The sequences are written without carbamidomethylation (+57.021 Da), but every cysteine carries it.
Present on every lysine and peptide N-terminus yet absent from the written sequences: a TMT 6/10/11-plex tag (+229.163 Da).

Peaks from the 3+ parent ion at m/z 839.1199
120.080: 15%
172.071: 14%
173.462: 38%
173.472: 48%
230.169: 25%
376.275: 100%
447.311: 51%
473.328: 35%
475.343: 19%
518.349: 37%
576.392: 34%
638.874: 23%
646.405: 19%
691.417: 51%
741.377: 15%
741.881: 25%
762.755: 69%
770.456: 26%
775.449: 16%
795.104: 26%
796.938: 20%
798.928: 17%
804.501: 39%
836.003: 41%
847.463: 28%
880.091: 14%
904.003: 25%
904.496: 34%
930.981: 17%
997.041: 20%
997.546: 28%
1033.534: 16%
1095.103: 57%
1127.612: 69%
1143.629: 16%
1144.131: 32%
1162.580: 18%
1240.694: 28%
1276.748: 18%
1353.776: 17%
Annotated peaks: 376.275 is y1 +K | 447.311 is y2 +A | 518.349 is y3 +A | 646.405 is y4 +Q | 775.449 is y5 +E | 904.496 is y6 +E | 1033.534 is y7 +E | 1162.580 is y8 +E | 770.456 is b6 | 1127.612 is b9 +LED | 1240.694 is b10 +I | 1353.776 is b11 +L | 230.169 is intact tag
What it could be:
- VSPLGSLEDILEEEEQAAK	99%
Mass error: -3.7 ppm; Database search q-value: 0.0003; Residues whose order the peaks leave open: V1-S6, L7-D9

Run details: Taxon: Thermochaetoides thermophila. Sample conditions: strain: CGMCC 3.17990; material: mycelium; medium: CCM medium; time: 3 days growth; temperature: 30, 50 and 55 °C mixed in one TMT set; fraction: 4. The digesting enzyme was trypsin. Which instrument and fragmentation? Q Exactive Plus and HCD.